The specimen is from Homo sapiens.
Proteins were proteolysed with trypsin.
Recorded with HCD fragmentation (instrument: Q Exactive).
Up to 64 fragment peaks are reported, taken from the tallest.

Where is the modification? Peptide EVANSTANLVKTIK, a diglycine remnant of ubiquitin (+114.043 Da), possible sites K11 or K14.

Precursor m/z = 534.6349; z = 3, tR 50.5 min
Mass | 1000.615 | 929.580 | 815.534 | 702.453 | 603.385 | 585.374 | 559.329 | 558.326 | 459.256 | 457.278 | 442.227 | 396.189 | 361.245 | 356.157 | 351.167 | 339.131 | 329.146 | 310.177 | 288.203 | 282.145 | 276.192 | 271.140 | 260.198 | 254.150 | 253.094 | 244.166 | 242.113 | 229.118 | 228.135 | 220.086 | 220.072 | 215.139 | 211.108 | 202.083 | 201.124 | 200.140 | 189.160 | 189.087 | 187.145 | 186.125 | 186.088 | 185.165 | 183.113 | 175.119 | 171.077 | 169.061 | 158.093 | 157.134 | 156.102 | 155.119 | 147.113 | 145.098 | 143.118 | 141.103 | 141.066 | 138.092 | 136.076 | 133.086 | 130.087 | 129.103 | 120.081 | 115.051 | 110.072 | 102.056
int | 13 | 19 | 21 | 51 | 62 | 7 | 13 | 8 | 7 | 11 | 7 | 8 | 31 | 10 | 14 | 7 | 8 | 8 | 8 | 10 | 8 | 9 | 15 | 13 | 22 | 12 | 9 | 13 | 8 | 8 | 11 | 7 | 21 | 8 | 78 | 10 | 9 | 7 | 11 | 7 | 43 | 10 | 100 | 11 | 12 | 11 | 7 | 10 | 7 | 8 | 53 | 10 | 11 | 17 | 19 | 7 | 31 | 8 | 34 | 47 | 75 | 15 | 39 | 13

Compatible with y1 at 147.113, y2 at 260.198 and y3 at 361.245: K11. Not compatible: K14. The location is K11: EVANSTANLVK(+114.04)TIK.

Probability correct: 99%
Assignments: 102.056 = a1; 129.103 = y1-H2O; 130.087 = y1-NH3; 147.113 = y1; 201.124 = a2; 211.108 = b2-H2O; 229.118 = b2; 260.198 = y2; 282.145 = b3-H2O; 361.245 = y3; 396.189 = b4-H2O; 457.278 = int(K(+114.04)TI); 585.374 = y4-H2O; 603.385 = y4; 702.453 = y5; 815.534 = y6; 929.580 = y7; 1000.615 = y8